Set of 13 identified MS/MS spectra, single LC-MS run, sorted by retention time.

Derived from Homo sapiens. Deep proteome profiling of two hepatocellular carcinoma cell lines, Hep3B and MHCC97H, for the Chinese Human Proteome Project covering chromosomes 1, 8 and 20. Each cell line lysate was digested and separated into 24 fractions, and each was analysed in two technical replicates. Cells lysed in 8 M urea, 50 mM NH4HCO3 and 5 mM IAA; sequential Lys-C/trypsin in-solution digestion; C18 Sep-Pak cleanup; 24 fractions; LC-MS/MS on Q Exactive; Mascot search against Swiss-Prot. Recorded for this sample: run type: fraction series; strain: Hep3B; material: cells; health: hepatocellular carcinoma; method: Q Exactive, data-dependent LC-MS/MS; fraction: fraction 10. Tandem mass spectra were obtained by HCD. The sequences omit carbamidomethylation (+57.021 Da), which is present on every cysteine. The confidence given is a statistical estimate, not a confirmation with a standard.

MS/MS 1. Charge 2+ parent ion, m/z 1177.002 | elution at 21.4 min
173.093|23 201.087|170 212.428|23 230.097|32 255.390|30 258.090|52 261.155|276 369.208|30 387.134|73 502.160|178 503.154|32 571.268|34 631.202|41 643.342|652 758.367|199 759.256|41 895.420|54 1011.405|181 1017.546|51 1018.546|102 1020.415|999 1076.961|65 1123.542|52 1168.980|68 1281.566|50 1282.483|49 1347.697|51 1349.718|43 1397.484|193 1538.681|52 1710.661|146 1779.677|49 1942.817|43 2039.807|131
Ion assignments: 261.155 = y2, 643.342 = y6, 758.367 = y7, 895.420 = y8, 1281.566 = y11, 1538.681 = y13, 2039.807 = y17, 1020.415 = y17^2+, 1076.961 = y18^2+, 201.087 = b2, 1710.661 = b14, 1011.405 = y17-H2O^2+, 173.093 = a2, 230.097 = internal PC-CO, 258.090 = internal PC, 387.134 = internal PCE, 502.160 = internal PCED, 631.202 = internal PCEDE, 759.256 = internal PCEDEQ
Top candidate: AEIPCEDEQEQEHN(deam)GPLDNK
Conf.: highly likely
Close rivals: none
Modifications: deamidation on N14

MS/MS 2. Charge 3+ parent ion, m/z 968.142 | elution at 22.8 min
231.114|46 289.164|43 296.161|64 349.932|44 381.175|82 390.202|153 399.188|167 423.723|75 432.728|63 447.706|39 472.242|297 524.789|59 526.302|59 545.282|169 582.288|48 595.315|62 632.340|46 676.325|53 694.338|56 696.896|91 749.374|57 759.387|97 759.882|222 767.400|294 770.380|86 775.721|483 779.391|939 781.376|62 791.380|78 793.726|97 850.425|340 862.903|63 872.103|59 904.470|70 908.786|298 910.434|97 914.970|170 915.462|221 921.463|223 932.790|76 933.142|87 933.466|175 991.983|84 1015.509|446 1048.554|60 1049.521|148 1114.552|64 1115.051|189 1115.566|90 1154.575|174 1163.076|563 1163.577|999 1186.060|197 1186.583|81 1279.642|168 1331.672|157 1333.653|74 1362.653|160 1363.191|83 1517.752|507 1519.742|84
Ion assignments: 289.164 = y2, 545.282 = y4, 779.391 = y6, 390.202 = y6^2+, 850.425 = y7, 921.463 = y8, 1049.521 = y9, 1163.577 = y10, 582.288 = y10^2+, 1333.653 = y12, 1517.752 = y14, 759.387 = y14^2+, 910.434 = y17^2+, 1015.509 = y19^2+, 1114.552 = y21^2+, 1163.076 = y22^2+, 1154.575 = b11, 296.161 = internal TPP
Top candidate: (ac)-M(ox)LSSTPPTPIACAPSAVNQAAPHQQNR
Conf.: highly likely
Close rivals: none
Modifications: acetylation on the N-terminus and oxidation on M1

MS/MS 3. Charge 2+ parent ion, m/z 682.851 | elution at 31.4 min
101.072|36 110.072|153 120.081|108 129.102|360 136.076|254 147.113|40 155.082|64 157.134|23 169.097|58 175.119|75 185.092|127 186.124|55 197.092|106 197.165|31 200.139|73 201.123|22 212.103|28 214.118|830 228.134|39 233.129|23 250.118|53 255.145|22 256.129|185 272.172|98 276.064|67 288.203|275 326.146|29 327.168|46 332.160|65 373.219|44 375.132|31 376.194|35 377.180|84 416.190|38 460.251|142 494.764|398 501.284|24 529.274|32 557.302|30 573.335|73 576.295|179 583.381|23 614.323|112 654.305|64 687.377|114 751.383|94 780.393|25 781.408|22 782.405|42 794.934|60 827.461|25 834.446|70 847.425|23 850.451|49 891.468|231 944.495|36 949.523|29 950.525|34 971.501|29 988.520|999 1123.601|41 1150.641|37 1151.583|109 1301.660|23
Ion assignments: 175.119 = y1, 272.172 = y2, 373.219 = y3, 460.251 = y4, 573.335 = y5, 687.377 = y6, 834.446 = y7, 891.468 = y8, 988.520 = y9, 494.764 = y9^2+, 1151.583 = y10, 576.295 = y10^2+, 214.118 = b2, 377.180 = b3, 255.145 = y2-NH3, 971.501 = y9-NH3, 197.092 = b2-NH3, 186.124 = a2, 155.082 = internal PG, 200.139 = internal NI-CO, 201.123 = internal IS, 228.134 = internal NI, 416.190 = internal PGFN, 529.274 = internal PGFNI, 120.081 = F immonium, 136.076 = Y immonium
Top candidate: VNYPGFNISTPR
Conf.: almost certain
Close rivals: none
Modifications: none

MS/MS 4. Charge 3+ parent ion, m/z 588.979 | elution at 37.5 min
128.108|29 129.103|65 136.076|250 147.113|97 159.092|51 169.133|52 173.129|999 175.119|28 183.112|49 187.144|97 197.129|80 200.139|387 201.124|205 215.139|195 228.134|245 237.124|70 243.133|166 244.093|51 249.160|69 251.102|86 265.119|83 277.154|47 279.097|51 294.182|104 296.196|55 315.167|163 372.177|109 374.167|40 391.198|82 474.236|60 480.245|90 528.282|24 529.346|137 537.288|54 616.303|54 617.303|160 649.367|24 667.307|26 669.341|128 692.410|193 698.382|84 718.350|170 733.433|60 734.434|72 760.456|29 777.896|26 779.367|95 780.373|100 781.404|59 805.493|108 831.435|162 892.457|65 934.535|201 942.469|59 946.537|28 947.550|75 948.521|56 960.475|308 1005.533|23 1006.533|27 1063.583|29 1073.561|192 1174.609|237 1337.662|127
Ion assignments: 147.113 = y1, 294.182 = y2, 480.245 = y4, 617.303 = y5, 718.350 = y6, 831.435 = y7, 960.475 = y8, 1073.561 = y9, 537.288 = y9^2+, 1174.609 = y10, 1337.662 = y11, 669.341 = y11^2+, 201.124 = b2, 315.167 = b3, 129.103 = y1-H2O, 277.154 = y2-NH3, 942.469 = y8-H2O, 528.282 = y9-H2O^2+, 183.112 = b2-H2O, 173.129 = a2, 187.144 = internal TI-CO, 197.129 = internal TI-H2O, 200.139 = internal IN-CO, 215.139 = internal TI, 228.134 = internal IN, 237.124 = internal YT-CO, 243.133 = internal IE, 265.119 = internal YT, 391.198 = internal NLY, 136.076 = Y immonium
Top candidate: SINLYTIELTHGEFK
Conf.: almost certain
Close rivals: none
Modifications: none

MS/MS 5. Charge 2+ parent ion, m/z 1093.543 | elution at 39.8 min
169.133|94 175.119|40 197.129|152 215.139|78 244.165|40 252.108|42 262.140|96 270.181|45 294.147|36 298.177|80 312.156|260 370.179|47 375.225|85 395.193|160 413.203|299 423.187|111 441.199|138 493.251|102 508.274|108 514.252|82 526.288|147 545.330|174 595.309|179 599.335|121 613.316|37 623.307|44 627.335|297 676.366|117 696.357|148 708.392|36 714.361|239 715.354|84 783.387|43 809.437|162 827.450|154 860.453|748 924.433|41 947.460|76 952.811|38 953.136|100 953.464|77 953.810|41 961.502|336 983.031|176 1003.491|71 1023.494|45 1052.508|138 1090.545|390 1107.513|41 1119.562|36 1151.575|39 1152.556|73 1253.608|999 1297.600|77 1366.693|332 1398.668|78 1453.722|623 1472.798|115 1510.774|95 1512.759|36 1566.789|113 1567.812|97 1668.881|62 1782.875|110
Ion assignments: 262.140 = y2, 375.225 = y3, 545.330 = y5, 676.366 = y6, 860.453 = y8, 961.502 = y9, 1090.545 = y10, 1253.608 = y11, 1366.693 = y12, 1453.722 = y13, 1782.875 = y16, 197.129 = internal TL-H2O, 215.139 = internal TL
Top candidate: (ac)-M(ox)TLDTLSIYETPSMGLLDK
Conf.: highly likely
Close rivals: none
Modifications: acetylation on the N-terminus and oxidation on M1

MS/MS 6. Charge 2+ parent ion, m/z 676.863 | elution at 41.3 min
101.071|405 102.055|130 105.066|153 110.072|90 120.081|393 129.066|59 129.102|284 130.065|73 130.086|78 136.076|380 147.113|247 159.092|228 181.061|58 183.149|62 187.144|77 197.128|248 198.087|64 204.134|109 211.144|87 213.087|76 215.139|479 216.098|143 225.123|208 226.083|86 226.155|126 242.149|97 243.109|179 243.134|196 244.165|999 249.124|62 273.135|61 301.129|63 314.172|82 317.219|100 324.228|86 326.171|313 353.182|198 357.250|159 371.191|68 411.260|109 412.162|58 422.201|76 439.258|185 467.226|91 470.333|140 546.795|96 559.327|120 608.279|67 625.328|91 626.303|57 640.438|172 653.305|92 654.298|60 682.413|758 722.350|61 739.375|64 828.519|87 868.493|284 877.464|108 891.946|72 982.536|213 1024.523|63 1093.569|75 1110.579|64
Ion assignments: 147.113 = y1, 244.165 = y2, 357.250 = y3, 470.333 = y4, 682.413 = y6, 868.493 = y7, 982.536 = y8, 243.134 = b2, 371.191 = b3, 129.102 = y1-H2O, 130.086 = y1-NH3, 226.155 = y2-H2O, 1093.569 = y9-NH3, 546.795 = y9-H2O^2+, 225.123 = b2-H2O, 353.182 = b3-H2O, 467.226 = b4-H2O, 653.305 = b5-H2O, 102.055 = a1, 215.139 = a2, 183.149 = internal LP-CO, 211.144 = internal LP, 213.087 = internal PD, 242.149 = internal LQ, 243.109 = internal QN, 273.135 = internal NW-CO, 301.129 = internal NW, 324.228 = internal LLP, 326.171 = internal PDL, 439.258 = internal PDLL, 101.071 = Q immonium, 159.092 = W immonium
Top candidate: ELQNWPDLLPK
Conf.: almost certain
Close rivals: none
Modifications: none

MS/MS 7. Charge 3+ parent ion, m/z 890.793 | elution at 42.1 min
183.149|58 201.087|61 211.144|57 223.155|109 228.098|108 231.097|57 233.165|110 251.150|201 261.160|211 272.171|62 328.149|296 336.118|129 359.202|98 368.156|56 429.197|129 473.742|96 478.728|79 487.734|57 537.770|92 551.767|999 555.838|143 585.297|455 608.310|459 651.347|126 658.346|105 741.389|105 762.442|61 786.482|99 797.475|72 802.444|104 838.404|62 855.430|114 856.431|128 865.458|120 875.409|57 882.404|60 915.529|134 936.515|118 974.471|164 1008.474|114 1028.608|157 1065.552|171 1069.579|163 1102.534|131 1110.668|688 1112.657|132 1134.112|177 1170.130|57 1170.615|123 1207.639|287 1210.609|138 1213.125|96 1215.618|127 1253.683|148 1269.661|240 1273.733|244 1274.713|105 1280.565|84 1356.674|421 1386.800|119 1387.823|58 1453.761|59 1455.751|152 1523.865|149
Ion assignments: 651.347 = y5, 936.515 = y8, 1065.552 = y9, 1269.661 = y11, 1356.674 = y12, 1455.751 = y13, 1210.609 = y22^2+, 251.150 = b2, 875.409 = b8, 974.471 = b9, 487.734 = b9^2+, 1102.534 = b10, 551.767 = b10^2+, 1215.618 = b11, 608.310 = b11^2+, 429.197 = b8-H2O^2+, 478.728 = b9-H2O^2+, 223.155 = a2
Top candidate: HLAEHADTVQLVSGFEATINKFDK
Conf.: highly likely
Close rivals: none
Modifications: none

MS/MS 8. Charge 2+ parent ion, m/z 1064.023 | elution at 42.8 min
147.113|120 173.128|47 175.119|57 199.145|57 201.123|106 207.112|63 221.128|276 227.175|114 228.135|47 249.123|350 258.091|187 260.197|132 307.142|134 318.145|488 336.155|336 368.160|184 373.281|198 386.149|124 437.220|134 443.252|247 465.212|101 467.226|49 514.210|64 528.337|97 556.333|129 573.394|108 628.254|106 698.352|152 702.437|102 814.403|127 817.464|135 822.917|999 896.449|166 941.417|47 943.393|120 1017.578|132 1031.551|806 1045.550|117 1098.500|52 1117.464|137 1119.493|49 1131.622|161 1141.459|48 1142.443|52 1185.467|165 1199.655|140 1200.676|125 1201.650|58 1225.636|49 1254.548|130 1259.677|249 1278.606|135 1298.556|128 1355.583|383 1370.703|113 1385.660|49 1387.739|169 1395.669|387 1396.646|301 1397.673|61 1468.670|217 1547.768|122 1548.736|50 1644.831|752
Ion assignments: 147.113 = y1, 260.197 = y2, 373.281 = y3, 573.394 = y5, 702.437 = y6, 817.464 = y7, 1017.578 = y9, 1131.622 = y10, 1259.677 = y11, 1387.739 = y12, 1547.768 = y13, 1644.831 = y14, 822.917 = y14^2+, 896.449 = y15^2+, 249.123 = b2, 336.155 = b3, 1370.703 = y12-NH3, 814.403 = y14-NH3^2+, 318.145 = b3-H2O, 465.212 = b4-H2O, 221.128 = a2, 173.128 = internal SL-CO, 201.123 = internal SL, 227.175 = internal IL, 258.091 = internal PC, 386.149 = internal PCQ, 443.252 = internal ESIL, 514.210 = internal PCQQ
Top candidate: TFSFPCQQNSLDESILLK
Conf.: almost certain
Close rivals: none
Modifications: only the fixed ones

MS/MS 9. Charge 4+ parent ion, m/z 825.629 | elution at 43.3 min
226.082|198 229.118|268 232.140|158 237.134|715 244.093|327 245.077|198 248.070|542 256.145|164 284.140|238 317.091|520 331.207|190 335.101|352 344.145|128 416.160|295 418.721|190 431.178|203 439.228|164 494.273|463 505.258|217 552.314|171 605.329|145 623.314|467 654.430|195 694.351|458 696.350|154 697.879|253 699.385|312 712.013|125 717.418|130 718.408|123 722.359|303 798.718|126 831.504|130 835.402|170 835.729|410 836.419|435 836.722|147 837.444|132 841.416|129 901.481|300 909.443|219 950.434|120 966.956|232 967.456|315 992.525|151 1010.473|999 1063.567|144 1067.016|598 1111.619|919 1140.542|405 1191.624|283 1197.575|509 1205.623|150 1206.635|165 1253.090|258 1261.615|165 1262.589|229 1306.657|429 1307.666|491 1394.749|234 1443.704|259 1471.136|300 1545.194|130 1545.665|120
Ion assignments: 439.228 = y3, 552.314 = y4, 699.385 = y5, 418.721 = y6^2+, 992.525 = y8, 1063.567 = y9, 1191.624 = y11, 1306.657 = y12, 1443.704 = y13, 722.359 = y13^2+, 909.443 = y16^2+, 966.956 = y17^2+, 1010.473 = y18^2+, 1067.016 = y19^2+, 1140.542 = y20^2+, 1197.575 = y21^2+, 798.718 = y21^3+, 1261.615 = y22^2+, 841.416 = y22^3+, 248.070 = b2, 335.101 = b3, 1253.090 = y22-NH3^2+, 317.091 = b3-H2O, 416.160 = b4-H2O, 229.118 = internal VE, 237.134 = internal VH, 244.093 = internal DGA, 245.077 = internal ED, 344.145 = internal VED, 431.178 = internal SVED, 967.456 = y17^2+ isotope, 1307.666 = y12 isotope
Top candidate: SCSVEDVQNFLSDCTIHDGAAGVHFIYTR at M+1
Conf.: highly likely
Close rivals: none
Modifications: only the fixed ones

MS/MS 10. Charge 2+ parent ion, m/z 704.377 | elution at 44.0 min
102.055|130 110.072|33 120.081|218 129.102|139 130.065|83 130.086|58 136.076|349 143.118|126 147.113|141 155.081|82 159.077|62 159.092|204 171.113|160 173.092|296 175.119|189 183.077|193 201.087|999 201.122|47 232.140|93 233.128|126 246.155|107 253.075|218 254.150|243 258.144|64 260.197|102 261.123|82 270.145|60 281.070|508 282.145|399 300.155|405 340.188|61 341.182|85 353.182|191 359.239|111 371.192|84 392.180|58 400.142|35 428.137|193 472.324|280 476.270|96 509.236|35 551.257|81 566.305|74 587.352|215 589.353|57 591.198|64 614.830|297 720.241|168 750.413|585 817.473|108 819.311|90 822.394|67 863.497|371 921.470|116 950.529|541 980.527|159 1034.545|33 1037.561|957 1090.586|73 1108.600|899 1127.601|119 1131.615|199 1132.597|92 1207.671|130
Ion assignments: 175.119 = y1, 246.155 = y2, 359.239 = y3, 472.324 = y4, 587.352 = y5, 750.413 = y6, 863.497 = y7, 950.529 = y8, 1037.561 = y9, 1108.600 = y10, 1207.671 = y11, 201.087 = b2, 300.155 = b3, 371.192 = b4, 1090.586 = y10-H2O, 183.077 = b2-H2O, 282.145 = b3-H2O, 353.182 = b4-H2O, 102.055 = a1, 173.092 = a2, 143.118 = internal AV-CO, 159.077 = internal AS, 171.113 = internal AV, 201.122 = internal SL, 258.144 = internal VAS, 392.180 = internal LYD, 136.076 = Y immonium
Top candidate: EAVASSLYDILAR
Conf.: almost certain
Close rivals: none
Modifications: none

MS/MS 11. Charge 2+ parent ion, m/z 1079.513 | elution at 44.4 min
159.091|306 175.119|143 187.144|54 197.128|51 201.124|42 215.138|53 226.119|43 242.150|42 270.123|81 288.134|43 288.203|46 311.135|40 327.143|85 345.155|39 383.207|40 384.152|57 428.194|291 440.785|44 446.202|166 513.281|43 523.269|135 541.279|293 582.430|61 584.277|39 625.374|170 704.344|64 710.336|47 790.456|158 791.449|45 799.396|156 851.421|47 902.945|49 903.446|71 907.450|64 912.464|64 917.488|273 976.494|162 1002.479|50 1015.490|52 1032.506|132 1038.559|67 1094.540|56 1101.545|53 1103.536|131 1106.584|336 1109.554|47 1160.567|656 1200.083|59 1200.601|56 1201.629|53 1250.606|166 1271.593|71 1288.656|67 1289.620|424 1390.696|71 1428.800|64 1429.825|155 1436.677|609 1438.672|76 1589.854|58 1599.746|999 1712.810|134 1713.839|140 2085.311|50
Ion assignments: 175.119 = y1, 288.203 = y2, 625.374 = y5, 917.488 = y7, 1032.506 = y8, 1103.536 = y9, 1160.567 = y10, 1289.620 = y11, 1436.677 = y12, 1599.746 = y13, 1712.810 = y14, 907.450 = y15^2+, 345.155 = b3, 446.202 = b4, 1015.490 = y8-NH3, 1271.593 = y11-H2O, 710.336 = y12-NH3^2+, 327.143 = b3-H2O, 428.194 = b4-H2O, 541.279 = b5-H2O, 704.344 = b6-H2O, 851.421 = b7-H2O, 187.144 = internal TI-CO, 197.128 = internal TI-H2O, 215.138 = internal TI, 270.123 = internal TW-H2O, 288.134 = internal TW, 159.091 = W immonium
Top candidate: GTWTIYFEGADYESHLLR
Conf.: almost certain
Close rivals: none
Modifications: none

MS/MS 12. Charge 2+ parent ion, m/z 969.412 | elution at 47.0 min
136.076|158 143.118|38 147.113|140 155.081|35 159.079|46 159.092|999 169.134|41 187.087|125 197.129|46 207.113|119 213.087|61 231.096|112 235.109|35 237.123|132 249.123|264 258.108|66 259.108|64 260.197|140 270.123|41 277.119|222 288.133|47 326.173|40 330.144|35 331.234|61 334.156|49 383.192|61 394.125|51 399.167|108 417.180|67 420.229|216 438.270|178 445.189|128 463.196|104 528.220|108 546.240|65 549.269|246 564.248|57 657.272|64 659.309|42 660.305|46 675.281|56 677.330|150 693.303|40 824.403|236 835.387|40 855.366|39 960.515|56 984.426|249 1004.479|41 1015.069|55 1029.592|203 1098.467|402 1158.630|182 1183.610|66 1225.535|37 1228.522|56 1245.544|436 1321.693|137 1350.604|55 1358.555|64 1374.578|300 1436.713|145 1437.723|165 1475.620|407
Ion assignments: 147.113 = y1, 260.197 = y2, 420.229 = y3, 549.269 = y4, 677.330 = y5, 824.403 = y6, 984.426 = y7, 1098.467 = y8, 1245.544 = y9, 1374.578 = y10, 1475.620 = y11, 277.119 = b2, 463.196 = b3, 564.248 = b4, 659.309 = y5-H2O, 660.305 = y5-NH3, 1228.522 = y9-NH3, 259.108 = b2-H2O, 445.189 = b3-H2O, 546.240 = b4-H2O, 675.281 = b5-H2O, 249.123 = a2, 213.087 = internal TE-H2O, 231.096 = internal TE, 258.108 = internal QE, 270.123 = internal WT-H2O, 288.133 = internal WT, 334.156 = internal FW, 399.167 = internal WTE-H2O, 417.180 = internal WTE, 159.092 = W immonium
Top candidate: EFWTEFNCFQECLK
Conf.: almost certain
Close rivals: none
Modifications: only the fixed ones

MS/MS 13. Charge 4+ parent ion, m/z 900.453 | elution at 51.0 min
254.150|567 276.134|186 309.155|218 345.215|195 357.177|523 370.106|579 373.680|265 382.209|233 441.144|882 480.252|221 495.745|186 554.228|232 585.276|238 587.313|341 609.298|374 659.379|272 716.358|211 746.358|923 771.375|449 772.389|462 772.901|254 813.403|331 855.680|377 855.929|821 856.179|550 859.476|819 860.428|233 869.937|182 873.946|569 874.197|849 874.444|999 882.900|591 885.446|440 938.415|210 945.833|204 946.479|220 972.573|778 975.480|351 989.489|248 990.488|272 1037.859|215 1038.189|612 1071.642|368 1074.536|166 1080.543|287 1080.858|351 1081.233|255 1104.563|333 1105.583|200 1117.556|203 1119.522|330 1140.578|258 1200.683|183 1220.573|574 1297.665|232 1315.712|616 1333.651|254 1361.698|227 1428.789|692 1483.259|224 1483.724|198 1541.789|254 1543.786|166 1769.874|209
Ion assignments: 480.252 = y4, 609.298 = y5, 746.358 = y6, 373.680 = y6^2+, 990.488 = y8, 495.745 = y8^2+, 1119.522 = y9, 1220.573 = y10, 1333.651 = y11, 1543.786 = y13, 772.389 = y13^2+, 1769.874 = y15, 885.446 = y15^2+, 1361.698 = y23^2+, 945.833 = y24^3+, 1037.859 = y26^3+, 1080.543 = y27^3+, 1117.556 = y19-NH3^2+, 1038.189 = y26^3+ isotope
Top candidate: (ac)-M(ox)AVQFELEDLNLRPDPEPLLTEMIHEAAYR
Conf.: highly likely
Close rivals: none
Modifications: acetylation on the N-terminus and oxidation on M1